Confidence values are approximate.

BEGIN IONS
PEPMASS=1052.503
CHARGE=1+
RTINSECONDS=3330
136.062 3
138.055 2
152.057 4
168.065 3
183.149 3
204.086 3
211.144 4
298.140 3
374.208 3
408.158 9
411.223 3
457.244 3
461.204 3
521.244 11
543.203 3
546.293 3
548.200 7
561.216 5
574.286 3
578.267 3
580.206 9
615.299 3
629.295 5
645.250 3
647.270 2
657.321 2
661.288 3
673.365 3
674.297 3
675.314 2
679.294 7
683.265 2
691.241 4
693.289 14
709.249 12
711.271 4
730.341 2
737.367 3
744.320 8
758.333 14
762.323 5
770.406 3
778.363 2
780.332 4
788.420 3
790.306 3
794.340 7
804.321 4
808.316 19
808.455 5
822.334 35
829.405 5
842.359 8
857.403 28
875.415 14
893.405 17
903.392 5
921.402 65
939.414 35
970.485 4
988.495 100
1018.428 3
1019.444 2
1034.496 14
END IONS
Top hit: IPYM[Oxidation]GDEVL (confident)
Formula: C47H73N9O16S; Cleavages seen: 8 of 8; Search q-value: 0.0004; Protein match: Histone-lysine N-methyltransferase EZH2 (EZH2, Q15910); Protein's organism: Homo sapiens; Precursor neutral mass: 1051.496 Da; Order taken from the database: none
Interpreted peaks: 679.294 (y6) | 842.359 (y7) | 939.414 (y8) | 211.144 (b2) | 374.208 (b3) | 521.244 (b4) | 578.267 (b5) | 693.289 (b6) | 822.334 (b7) | 921.402 (b8) | 615.299 (y6-64) | 661.288 (y6-18) | 778.363 (y7-64) | 875.415 (y8-64) | 457.244 (b4-64) | 629.295 (b6-64) | 758.333 (b7-64) | 804.321 (b7-18) | 857.403 (b8-64) | 903.392 (b8-18) | 183.149 (a2) | 794.340 (a7) | 893.405 (a8) | 988.495 (p-64) | 1034.496 (p-18) | 408.158 (int PYM[Oxidation]) | 580.206 (int PYM[Oxidation]GD) | 709.249 (int PYM[Oxidation]GDE)

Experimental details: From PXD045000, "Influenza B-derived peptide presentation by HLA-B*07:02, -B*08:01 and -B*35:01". Sample: Homo sapiens. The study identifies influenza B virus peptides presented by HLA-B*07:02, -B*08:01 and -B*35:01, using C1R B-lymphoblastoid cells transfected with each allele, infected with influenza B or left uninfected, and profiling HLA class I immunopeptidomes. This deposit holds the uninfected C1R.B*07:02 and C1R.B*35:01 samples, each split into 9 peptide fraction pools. Undigested sample; no protease applied. MS instrument: Q Exactive.